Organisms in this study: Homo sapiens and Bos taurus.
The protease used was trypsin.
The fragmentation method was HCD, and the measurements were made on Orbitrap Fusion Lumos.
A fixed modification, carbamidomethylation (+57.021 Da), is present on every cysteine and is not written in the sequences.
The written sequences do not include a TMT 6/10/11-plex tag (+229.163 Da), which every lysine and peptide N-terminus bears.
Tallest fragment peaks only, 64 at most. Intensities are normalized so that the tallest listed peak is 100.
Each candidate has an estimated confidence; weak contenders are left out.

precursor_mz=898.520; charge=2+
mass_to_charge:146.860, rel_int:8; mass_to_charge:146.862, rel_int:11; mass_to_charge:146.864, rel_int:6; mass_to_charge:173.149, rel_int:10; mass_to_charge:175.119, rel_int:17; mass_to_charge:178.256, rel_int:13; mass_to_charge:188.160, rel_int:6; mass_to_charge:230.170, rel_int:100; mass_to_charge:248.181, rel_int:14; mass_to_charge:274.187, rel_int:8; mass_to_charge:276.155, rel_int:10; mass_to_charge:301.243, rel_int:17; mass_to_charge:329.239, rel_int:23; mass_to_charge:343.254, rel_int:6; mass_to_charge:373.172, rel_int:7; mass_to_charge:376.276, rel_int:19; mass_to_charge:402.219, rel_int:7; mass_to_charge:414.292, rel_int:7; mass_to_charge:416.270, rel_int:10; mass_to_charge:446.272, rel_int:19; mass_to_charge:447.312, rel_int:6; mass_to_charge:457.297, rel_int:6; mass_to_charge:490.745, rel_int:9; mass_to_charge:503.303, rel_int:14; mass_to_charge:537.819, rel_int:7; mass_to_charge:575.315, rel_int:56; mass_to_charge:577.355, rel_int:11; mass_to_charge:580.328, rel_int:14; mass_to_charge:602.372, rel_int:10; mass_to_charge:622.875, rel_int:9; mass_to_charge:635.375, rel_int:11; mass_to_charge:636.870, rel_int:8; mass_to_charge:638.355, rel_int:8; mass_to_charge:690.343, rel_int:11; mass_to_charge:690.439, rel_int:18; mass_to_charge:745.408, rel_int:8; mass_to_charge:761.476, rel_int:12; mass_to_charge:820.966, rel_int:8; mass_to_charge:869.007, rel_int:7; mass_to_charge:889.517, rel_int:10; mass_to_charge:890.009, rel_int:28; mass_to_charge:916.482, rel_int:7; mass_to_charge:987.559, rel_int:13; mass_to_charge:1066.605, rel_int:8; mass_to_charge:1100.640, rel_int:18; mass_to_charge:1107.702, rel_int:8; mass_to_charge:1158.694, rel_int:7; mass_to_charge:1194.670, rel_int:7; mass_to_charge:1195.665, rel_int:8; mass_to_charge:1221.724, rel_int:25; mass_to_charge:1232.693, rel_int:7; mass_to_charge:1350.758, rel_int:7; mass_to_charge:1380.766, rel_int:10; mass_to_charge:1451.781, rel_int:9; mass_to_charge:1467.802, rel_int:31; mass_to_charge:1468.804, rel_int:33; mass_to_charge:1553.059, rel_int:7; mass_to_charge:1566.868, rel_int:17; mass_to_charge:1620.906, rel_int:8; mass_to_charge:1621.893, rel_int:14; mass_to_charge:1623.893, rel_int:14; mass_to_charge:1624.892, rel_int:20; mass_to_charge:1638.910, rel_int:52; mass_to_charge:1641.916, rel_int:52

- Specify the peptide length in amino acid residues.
  Residues: 12.

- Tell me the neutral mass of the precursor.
  Computed: 1795.025 Da. Method: (m/z − 1.00728) × 2.

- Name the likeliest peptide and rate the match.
  VSSVFKDEATVR
Match confidence: high

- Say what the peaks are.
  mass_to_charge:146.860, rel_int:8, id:unknown; mass_to_charge:146.862, rel_int:11, id:unknown; mass_to_charge:146.864, rel_int:6, id:unknown; mass_to_charge:173.149, rel_int:10, id:unknown; mass_to_charge:175.119, rel_int:17, id:y1; mass_to_charge:178.256, rel_int:13, id:unknown; mass_to_charge:188.160, rel_int:6, id:unknown; mass_to_charge:230.170, rel_int:100, id:cleaved tag; mass_to_charge:248.181, rel_int:14, id:unknown; mass_to_charge:274.187, rel_int:8, id:y2; mass_to_charge:276.155, rel_int:10, id:unknown; mass_to_charge:301.243, rel_int:17, id:a1; mass_to_charge:329.239, rel_int:23, id:b1; mass_to_charge:343.254, rel_int:6, id:unknown; mass_to_charge:373.172, rel_int:7, id:unknown; mass_to_charge:376.276, rel_int:19, id:unknown; mass_to_charge:402.219, rel_int:7, id:unknown; mass_to_charge:414.292, rel_int:7, id:unknown; mass_to_charge:416.270, rel_int:10, id:b2; mass_to_charge:446.272, rel_int:19, id:y4; mass_to_charge:447.312, rel_int:6, id:unknown; mass_to_charge:457.297, rel_int:6, id:unknown; mass_to_charge:490.745, rel_int:9, id:unknown; mass_to_charge:503.303, rel_int:14, id:b3; mass_to_charge:537.819, rel_int:7, id:unknown; mass_to_charge:575.315, rel_int:56, id:y5; mass_to_charge:577.355, rel_int:11, id:unknown; mass_to_charge:580.328, rel_int:14, id:unknown; mass_to_charge:602.372, rel_int:10, id:b4; mass_to_charge:622.875, rel_int:9, id:unknown; mass_to_charge:635.375, rel_int:11, id:unknown; mass_to_charge:636.870, rel_int:8, id:unknown; mass_to_charge:638.355, rel_int:8, id:unknown; mass_to_charge:690.343, rel_int:11, id:y6; mass_to_charge:690.439, rel_int:18, id:unknown; mass_to_charge:745.408, rel_int:8, id:unknown; mass_to_charge:761.476, rel_int:12, id:unknown; mass_to_charge:820.966, rel_int:8, id:unknown; mass_to_charge:869.007, rel_int:7, id:unknown; mass_to_charge:889.517, rel_int:10, id:precursor-H2O 2+; mass_to_charge:890.009, rel_int:28, id:precursor-NH3 2+; mass_to_charge:916.482, rel_int:7, id:unknown; mass_to_charge:987.559, rel_int:13, id:unknown; mass_to_charge:1066.605, rel_int:8, id:unknown; mass_to_charge:1100.640, rel_int:18, id:unknown; mass_to_charge:1107.702, rel_int:8, id:unknown; mass_to_charge:1158.694, rel_int:7, id:unknown; mass_to_charge:1194.670, rel_int:7, id:y8; mass_to_charge:1195.665, rel_int:8, id:y8 isotope; mass_to_charge:1221.724, rel_int:25, id:b7; mass_to_charge:1232.693, rel_int:7, id:unknown; mass_to_charge:1350.758, rel_int:7, id:b8; mass_to_charge:1380.766, rel_int:10, id:y10; mass_to_charge:1451.781, rel_int:9, id:unknown; mass_to_charge:1467.802, rel_int:31, id:y11; mass_to_charge:1468.804, rel_int:33, id:y11 isotope; mass_to_charge:1553.059, rel_int:7, id:unknown; mass_to_charge:1566.868, rel_int:17, id:unknown; mass_to_charge:1620.906, rel_int:8, id:unknown; mass_to_charge:1621.893, rel_int:14, id:unknown; mass_to_charge:1623.893, rel_int:14, id:unknown; mass_to_charge:1624.892, rel_int:20, id:unknown; mass_to_charge:1638.910, rel_int:52, id:unknown; mass_to_charge:1641.916, rel_int:52, id:unknown

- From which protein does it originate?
  Ran GTPase-activating protein 1 (RANGAP1, P46060, Homo sapiens), residues 476 to 487.

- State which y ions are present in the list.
  y1, y2, y4, y5, y6, y8, y10 and y11.

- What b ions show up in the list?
  b1, b2, b3, b4, b7 and b8.